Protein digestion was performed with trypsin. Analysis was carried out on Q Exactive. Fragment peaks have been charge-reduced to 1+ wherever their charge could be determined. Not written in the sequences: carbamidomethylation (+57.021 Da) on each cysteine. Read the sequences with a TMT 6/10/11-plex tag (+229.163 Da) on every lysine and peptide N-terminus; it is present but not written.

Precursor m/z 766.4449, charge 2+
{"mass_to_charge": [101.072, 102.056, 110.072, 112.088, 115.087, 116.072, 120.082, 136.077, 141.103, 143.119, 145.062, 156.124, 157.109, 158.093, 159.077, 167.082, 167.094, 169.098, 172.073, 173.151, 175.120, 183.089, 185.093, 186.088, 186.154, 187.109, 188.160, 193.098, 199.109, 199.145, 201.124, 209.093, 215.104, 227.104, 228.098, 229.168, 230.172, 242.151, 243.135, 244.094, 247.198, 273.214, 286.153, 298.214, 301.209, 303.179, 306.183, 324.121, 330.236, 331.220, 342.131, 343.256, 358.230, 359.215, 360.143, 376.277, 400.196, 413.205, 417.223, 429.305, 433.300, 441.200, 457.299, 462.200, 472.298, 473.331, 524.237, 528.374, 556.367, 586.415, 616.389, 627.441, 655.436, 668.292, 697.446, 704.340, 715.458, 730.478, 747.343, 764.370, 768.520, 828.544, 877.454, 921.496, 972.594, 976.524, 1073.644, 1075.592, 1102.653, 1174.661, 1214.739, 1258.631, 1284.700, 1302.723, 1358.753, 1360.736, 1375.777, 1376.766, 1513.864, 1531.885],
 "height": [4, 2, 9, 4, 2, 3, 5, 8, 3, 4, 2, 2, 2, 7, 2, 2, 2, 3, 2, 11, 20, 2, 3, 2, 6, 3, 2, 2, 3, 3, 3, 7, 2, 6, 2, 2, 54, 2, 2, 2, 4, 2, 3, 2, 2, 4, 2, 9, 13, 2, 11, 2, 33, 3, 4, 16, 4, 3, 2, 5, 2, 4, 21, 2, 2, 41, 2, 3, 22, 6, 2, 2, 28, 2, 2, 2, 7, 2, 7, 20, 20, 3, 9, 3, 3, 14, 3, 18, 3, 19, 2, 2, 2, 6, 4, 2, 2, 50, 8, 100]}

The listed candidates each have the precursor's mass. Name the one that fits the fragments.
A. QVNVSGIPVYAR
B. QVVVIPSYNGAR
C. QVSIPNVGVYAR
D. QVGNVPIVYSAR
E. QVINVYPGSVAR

Answer: B, QVVVIPSYNGAR.

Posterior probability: 0.99
Assignments:
1531.885  p
230.172  cleaved tag
358.230  b1
655.436  b4
556.367  b3
457.299  b2
175.120  y1
764.370  y7
768.520  b5
1174.661  y11
1075.592  y10
976.524  y9
330.236  a1
877.454  y8
136.077  immonium Y
747.343  y7-NH3
158.093  y1-NH3
429.305  a2
112.088  immonium R-NH3
303.179  y3
101.072  immonium Q
400.196  y4-NH3
286.153  y3-NH3
528.374  a3
462.200  internal PSYN
627.441  a4
298.214  internal VVV
157.109  y1-H2O
417.223  y4